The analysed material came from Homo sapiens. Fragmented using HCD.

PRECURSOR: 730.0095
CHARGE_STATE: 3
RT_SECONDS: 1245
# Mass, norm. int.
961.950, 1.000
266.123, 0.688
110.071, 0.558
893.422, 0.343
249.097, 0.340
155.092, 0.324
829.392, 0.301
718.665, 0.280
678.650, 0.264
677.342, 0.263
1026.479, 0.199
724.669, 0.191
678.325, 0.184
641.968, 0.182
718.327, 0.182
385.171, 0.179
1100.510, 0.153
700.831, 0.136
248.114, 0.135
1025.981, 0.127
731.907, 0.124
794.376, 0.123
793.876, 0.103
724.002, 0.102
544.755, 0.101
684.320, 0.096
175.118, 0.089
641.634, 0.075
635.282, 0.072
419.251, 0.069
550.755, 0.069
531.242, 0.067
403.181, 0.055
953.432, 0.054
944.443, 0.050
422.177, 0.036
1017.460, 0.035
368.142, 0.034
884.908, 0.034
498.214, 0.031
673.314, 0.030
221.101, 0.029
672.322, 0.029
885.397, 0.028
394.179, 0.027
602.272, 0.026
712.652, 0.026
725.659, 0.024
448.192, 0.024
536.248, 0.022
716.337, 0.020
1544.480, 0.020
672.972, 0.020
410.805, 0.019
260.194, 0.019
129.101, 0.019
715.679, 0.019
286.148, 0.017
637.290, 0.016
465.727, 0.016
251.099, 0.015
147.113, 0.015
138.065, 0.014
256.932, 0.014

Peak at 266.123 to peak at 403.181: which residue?
Observed 137.058, residue mass 137.059, matched to histidine (H).

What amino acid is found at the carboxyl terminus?
R, arginine.

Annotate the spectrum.
175.118: y1 +R, 635.282: y5, 1100.510: y10, 550.755: y10^2+, 672.322: y12^2+ +SR, 700.831: y13^2+ +G, 793.876: y14^2+ +W, 829.392: y15^2+ +A, 893.422: y16^2+ +Q, 961.950: y17^2+ +H, 641.634: y17^3+, 1025.981: y18^2+ +Q, 684.320: y18^3+, 266.123: b2 +HQ, 403.181: b3 +H, 531.242: b4 +Q, 602.272: b5 +A, 544.755: b9^2+, 286.148: y2-17, 884.908: y16-17^2+, 953.432: y17-17^2+, 1017.460: y18-17^2+, 248.114: b2-18, 249.097: b2-17, 385.171: b3-18, 536.248: b9-17^2+, 724.002: p-18^3+, 394.179: int. QHQ, 110.071: imm H, 794.376: y14^2+ M+1, 1026.479: y18^2+ M+1

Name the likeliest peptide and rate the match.
HQHQAWGSRPPAAEC[+57.0215]ATQR
Certainty: 99%